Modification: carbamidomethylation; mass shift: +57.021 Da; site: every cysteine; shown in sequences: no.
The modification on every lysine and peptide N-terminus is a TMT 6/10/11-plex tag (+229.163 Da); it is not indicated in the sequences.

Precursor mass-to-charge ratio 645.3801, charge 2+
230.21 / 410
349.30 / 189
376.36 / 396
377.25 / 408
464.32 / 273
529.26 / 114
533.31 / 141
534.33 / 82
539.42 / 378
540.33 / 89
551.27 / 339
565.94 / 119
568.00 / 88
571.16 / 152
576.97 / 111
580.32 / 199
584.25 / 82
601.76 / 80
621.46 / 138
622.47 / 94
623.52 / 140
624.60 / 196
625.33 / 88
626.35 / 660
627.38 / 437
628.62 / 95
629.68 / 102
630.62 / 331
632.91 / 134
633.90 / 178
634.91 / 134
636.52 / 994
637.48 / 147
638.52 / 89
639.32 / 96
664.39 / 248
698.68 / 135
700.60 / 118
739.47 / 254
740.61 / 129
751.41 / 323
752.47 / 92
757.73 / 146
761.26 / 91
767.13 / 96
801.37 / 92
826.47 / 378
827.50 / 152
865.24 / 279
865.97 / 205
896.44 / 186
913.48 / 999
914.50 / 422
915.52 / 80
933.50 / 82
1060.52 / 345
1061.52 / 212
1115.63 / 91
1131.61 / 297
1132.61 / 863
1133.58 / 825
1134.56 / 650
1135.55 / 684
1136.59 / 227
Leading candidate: FSSLSYK (confidence 0.99)
Chemical formula: C55[13C]8H98N10[15N]2O16
Calculated monoisotopic mass: 1288.7433 Da
Precursor error: +1.8 ppm
Bonds covered: 6 of 6
Species: Homo sapiens
Precursor neutral mass: 1288.746 Da
Annotated peaks: 913.48 y6; 636.52 precursor-H2O^2; 626.35 y3; 377.25 b1; 376.36 y1; 539.42 y2; 826.47 y5; 551.27 b3; 751.41 b5; 464.32 b2; 739.47 y4; 664.39 b4; 349.30 a1; 896.44 b6-H2O; 827.50 y5 isotope; 533.31 b3-H2O; 740.61 y4 isotope; 752.47 b5 isotope; 540.33 y2 isotope

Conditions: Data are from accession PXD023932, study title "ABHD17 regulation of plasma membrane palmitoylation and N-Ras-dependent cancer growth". Species of origin: Homo sapiens. The sample: strain: OCI-AML3; material: cells. The digestion used trypsin. Fragment ions were generated by CID. MS2 resolution: low (0.5 m/z tolerance).